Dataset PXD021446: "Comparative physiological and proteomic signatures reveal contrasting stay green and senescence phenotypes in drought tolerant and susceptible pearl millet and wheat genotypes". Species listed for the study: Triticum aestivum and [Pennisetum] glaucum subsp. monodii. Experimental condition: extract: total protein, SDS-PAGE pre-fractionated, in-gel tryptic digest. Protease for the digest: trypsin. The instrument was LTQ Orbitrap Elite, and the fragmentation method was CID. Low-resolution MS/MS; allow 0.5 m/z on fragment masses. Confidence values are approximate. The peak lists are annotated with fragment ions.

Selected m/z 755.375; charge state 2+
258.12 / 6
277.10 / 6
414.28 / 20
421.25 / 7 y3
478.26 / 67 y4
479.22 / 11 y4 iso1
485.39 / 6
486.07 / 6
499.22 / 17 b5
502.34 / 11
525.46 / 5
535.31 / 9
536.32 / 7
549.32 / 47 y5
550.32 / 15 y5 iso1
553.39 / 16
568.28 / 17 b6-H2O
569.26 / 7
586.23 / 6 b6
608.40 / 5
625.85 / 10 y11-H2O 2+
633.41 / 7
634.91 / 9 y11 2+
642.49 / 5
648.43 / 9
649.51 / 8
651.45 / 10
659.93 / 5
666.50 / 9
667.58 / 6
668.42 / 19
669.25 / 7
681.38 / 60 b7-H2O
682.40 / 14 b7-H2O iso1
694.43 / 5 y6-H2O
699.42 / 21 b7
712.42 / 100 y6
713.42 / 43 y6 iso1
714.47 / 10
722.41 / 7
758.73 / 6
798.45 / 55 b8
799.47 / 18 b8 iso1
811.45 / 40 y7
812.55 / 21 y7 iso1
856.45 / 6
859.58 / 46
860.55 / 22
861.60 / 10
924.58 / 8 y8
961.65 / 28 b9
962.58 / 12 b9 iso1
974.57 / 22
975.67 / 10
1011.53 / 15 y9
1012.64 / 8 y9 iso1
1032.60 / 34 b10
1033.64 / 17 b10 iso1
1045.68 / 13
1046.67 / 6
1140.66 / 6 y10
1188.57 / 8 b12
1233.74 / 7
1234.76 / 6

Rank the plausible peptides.
(ac)-AGAQESLVYAGVM(ox)R
Match probability: 0.99

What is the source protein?
Guanine nucleotide-binding protein subunit beta-like protein A (CFC21_040720, A0A9R1FI40, Triticum aestivum), residues 2 to 15; number of other genes with the same peptide: 1.

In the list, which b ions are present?
b5, b6, b7, b8, b9, b10 and b12.